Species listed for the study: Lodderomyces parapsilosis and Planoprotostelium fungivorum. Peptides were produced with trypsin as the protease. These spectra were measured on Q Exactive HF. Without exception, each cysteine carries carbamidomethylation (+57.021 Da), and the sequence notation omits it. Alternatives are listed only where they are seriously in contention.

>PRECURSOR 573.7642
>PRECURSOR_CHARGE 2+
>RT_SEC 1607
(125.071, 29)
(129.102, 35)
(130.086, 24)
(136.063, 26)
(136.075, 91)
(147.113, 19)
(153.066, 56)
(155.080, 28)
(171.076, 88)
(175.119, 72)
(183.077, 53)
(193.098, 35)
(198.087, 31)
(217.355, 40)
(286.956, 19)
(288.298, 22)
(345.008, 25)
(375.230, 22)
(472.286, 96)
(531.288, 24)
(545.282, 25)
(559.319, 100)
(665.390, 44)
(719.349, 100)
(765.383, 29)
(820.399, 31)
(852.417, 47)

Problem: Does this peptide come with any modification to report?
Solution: Yes, the peptide is modified: cyclisation to pyroglutamate on the N-terminus.

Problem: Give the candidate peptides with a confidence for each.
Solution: [Gln->pyro-Glu]-QAGSTCSPSLR
Probability: 99%

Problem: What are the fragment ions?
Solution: 559.319 y5; 719.349 y6; 472.286 y4; 175.119 y1; 183.077 b2; 820.399 y7; 155.080 a2; 375.230 y3

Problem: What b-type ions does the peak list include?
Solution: b2.